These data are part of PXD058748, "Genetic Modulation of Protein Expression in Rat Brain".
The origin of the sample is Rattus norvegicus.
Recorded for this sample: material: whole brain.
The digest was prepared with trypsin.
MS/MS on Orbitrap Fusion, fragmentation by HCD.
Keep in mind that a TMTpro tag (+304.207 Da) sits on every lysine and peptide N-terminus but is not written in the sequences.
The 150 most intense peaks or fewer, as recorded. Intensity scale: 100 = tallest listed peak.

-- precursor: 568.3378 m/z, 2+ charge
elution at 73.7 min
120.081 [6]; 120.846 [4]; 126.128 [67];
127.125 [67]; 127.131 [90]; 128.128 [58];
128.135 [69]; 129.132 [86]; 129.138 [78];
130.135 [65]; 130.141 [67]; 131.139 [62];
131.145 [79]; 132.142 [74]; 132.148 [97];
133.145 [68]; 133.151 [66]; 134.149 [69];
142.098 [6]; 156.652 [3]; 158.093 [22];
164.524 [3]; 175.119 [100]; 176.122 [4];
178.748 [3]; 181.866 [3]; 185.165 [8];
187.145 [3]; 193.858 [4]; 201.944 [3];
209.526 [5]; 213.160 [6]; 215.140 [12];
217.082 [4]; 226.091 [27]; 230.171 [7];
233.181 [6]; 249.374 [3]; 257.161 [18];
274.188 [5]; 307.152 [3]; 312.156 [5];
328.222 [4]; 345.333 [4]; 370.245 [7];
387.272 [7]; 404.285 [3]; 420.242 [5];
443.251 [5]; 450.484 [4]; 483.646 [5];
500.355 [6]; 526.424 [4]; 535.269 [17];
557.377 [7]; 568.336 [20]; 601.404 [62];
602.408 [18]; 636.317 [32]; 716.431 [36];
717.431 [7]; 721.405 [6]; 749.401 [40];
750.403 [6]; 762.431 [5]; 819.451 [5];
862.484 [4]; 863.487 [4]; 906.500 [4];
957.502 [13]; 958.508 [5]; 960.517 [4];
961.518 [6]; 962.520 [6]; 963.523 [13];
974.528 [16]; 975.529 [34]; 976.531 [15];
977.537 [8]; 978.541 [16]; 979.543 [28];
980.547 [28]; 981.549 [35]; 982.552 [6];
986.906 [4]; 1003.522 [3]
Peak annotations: 126.128 is tag reporter, 127.125 is tag reporter, 127.131 is tag reporter, 128.128 is tag reporter, 128.135 is tag reporter, 129.132 is tag reporter, 129.138 is tag reporter, 130.135 is tag reporter, 130.141 is tag reporter, 131.139 is tag reporter, 131.145 is tag reporter, 132.142 is tag reporter, 132.148 is tag reporter, 133.145 is tag reporter, 133.151 is tag reporter, 134.149 is tag reporter, 158.093 is y1-NH3, 175.119 is y1, 176.122 is y1 isotope, 185.165 is int LV-CO, 187.145 is int TL-CO, 213.160 is int LV, 215.140 is int TL, 217.082 is int DT, 257.161 is y2-NH3, 274.188 is y2, 328.222 is int TLL, 370.245 is y3-NH3, 387.272 is y3, 420.242 is b1, 443.251 is int DTLL, 500.355 is y4, 535.269 is b2, 568.336 is parent 2+, 601.404 is y5, 602.408 is y5 isotope, 636.317 is b3, 716.431 is y6, 717.431 is y6 isotope, 721.405 is a4, 749.401 is b4, 750.403 is b4 isotope, 862.484 is b5, 863.487 is b5 isotope
Candidate peptides:
* DDTLLVR (0.99)
Chemical formula: C43[13C]7H87N11[15N]2O16; Mass error: +3.6 ppm; Intensity explained: 81%; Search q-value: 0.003; Taxon: Rattus norvegicus; Neutral mass: 1134.661 Da; Stretches of unproven order: none